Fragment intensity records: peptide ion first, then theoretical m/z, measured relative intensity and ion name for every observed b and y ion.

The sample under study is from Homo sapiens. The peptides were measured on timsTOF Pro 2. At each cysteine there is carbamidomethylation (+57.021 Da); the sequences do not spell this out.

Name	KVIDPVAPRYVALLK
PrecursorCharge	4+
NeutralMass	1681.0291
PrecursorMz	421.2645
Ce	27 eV
mz	abundance	label
456.282	100	b4+
553.334	95	b5+
480.305	89	y8++
341.255	74	b3+
565.358	69	y10++
652.403	67	b6+
515.824	59	y9++
543.386	47	y5+
1030.641	43	y9+
444.318	28	y4+
1422.847	6	b13+
//

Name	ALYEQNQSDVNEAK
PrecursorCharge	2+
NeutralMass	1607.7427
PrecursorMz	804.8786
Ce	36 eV
mz	abundance	label
675.331	100	y6+
762.363	82	y7+
461.235	74	y4+
890.421	68	y8+
1261.566	65	y11+
1004.464	64	y9+
347.193	62	y3+
348.192	62	b3+
934.427	54	b8+
847.394	51	b7+
1462.645	50	b13+
719.336	49	b6+
1148.522	46	b10+
605.293	35	b5+
477.234	30	b4+
1049.453	30	b9+
560.304	30	y5+
1391.607	13	b12+
1424.629	12	y12+
1262.565	12	b11+
1132.523	6	y10+
//

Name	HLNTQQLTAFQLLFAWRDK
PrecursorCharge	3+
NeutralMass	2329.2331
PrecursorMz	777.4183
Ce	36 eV
mz	abundance	label
641.831	100	b11++
936.490	85	b8+
468.749	48	b8++
935.510	44	y7+
251.150	42	b2+
835.442	41	b7+
754.915	37	b13++
504.267	36	b9++
466.241	35	b4+
411.716	35	y6++
1097.094	33	y18++
662.364	33	y10++
577.801	33	b10++
822.426	31	y6+
1040.552	31	y17++
524.801	29	y8++
604.320	29	y4+
418.241	28	y3+
1007.527	28	b9+
1035.058	26	b17++
1323.721	24	y10+
698.373	24	b12++
1394.758	24	y11+
365.193	23	b3+
1176.652	22	y9+
983.531	21	y16++
804.948	19	y13++
1282.654	18	b11+
675.357	16	y5+
722.358	16	b6+
1154.595	15	b10+
262.140	14	y2+
1048.594	14	y8+
748.406	13	y12++
594.299	11	b5+
1508.822	3	b13+
//

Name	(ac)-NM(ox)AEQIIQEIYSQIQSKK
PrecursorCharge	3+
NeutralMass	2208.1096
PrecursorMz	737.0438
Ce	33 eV
mz	abundance	label
953.518	100	y16++
917.999	95	y15++
789.448	67	y13++
409.740	57	y7++
612.335	55	y10++
818.473	49	y7+
853.478	48	y14++
547.814	38	y9++
732.906	36	y12++
490.298	31	y4+
603.382	30	y5+
1115.504	26	b9+
981.536	25	y8+
676.364	22	y11++
731.441	22	y6+
1094.620	21	y9+
1351.722	14	y11+
1223.663	11	y10+
//

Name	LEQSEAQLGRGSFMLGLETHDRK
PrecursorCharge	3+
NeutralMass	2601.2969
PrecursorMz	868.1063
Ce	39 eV
mz	abundance	label
656.347	100	y5+
824.412	99	b15++
555.300	82	y4+
1116.563	73	y20++
956.468	71	b9+
973.986	70	b18++
458.225	69	b4+
908.978	66	y16++
909.464	64	b17++
1008.526	61	y18++
1068.580	58	y9+
1093.039	55	b20++
852.922	41	b16++
303.214	41	y2+
785.390	34	y6+
898.474	29	y7+
955.496	28	y8+
852.436	19	y15++
973.007	15	y17++
//

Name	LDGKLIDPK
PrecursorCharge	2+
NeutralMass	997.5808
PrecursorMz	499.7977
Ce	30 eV
mz	abundance	label
527.319	100	b5+
414.235	79	b4+
755.430	75	b7+
244.166	49	y2+
713.456	39	y6+
640.403	32	b6+
770.477	31	y7+
286.140	30	b3+
585.361	30	y5+
885.504	20	y8+
472.277	13	y4+
//

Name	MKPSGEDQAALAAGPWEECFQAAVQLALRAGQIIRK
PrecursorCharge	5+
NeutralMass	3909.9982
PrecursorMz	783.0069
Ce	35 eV
mz	abundance	label
1199.573	100	b12+
1086.607	82	y19++
619.906	78	y11++
804.507	70	y15++
868.536	57	y16++
1015.451	43	b10+
657.441	29	y5+
//

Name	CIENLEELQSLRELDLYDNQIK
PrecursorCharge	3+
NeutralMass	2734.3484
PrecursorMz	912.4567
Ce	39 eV
mz	abundance	label
1231.624	100	y20++
1008.500	96	y8+
1129.519	95	b9+
760.409	92	y12++
502.298	91	y4+
803.925	88	y13++
1167.103	81	y19++
1174.557	76	b19++
1053.539	73	y17++
274.122	70	b2+
978.491	69	b16++
924.497	67	y15++
403.165	66	b3+
1250.626	64	y10+
1110.081	64	y18++
780.389	63	y6+
517.208	56	b4+
989.018	51	y16++
617.325	47	y5+
630.292	47	b5+
893.473	44	y7+
1238.587	44	b20++
1001.461	43	b8+
//

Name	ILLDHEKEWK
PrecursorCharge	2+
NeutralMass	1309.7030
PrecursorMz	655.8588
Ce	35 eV
mz	abundance	label
856.431	100	y6+
333.192	85	y2+
1084.542	50	y8+
978.525	48	b8+
592.345	48	b5+
719.372	46	y5+
971.458	46	y7+
721.388	37	b6+
1197.626	34	y9+
849.483	29	b7+
462.235	25	y3+
590.330	23	y4+
1164.605	13	b9+
//

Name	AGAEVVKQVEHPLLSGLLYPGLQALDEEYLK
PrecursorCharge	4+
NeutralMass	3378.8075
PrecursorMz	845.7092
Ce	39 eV
mz	abundance	label
1003.060	100	b19++
921.528	91	b18++
688.359	89	y12++
909.456	50	y7+
679.875	47	b13++
808.444	46	b16++
864.986	45	b17++
1011.543	40	y18++
655.377	36	b7+
1011.547	36	b10+
1080.097	34	b21++
779.933	31	b15++
980.494	31	y8+
796.372	31	y6+
455.232	29	y7++
783.436	27	b8+
1278.658	27	y11+
423.260	26	y3+
736.417	23	b14++
329.146	23	b4+
428.214	22	b5+
681.345	21	y5+
527.282	20	b6+
1200.668	19	b23++
1108.552	19	y9+
1136.639	16	b22++
1148.606	15	b11+
1471.827	13	b14+
769.891	13	y13++
1375.710	12	y12+
911.485	9	y16++
552.303	8	y4+
1221.636	2	y10+
//

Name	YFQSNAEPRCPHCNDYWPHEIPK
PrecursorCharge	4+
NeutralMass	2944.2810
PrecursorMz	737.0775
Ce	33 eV
mz	abundance	label
938.878	100	b15++
1020.410	85	b16++
535.277	70	y8++
720.404	66	y6+
439.198	62	b3+
360.706	54	y6++
244.166	52	y2+
840.352	47	b7+
627.272	37	b10++
906.483	37	y7+
311.139	36	b2+
623.351	36	y5+
1069.547	35	y8+
1210.537	24	y19++
1053.475	10	y16++
//

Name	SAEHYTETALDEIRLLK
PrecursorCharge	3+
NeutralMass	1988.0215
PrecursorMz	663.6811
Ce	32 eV
mz	abundance	label
919.379	100	b8+
886.536	82	y7+
701.401	74	y12++
865.423	67	b15++
535.832	63	y9++
650.877	62	y11++
771.509	59	y6+
288.119	57	b3+
588.241	57	b5+
500.313	56	y8++
851.462	53	y14++
818.332	52	b7+
529.382	50	y4+
990.416	44	b9+
260.197	44	y2+
782.933	43	y13++
921.965	38	b16++
1070.657	38	y9+
425.178	36	b4+
642.466	35	y5+
1460.654	35	b13+
1103.500	22	b10+
999.620	21	y8+
689.289	20	b6+
//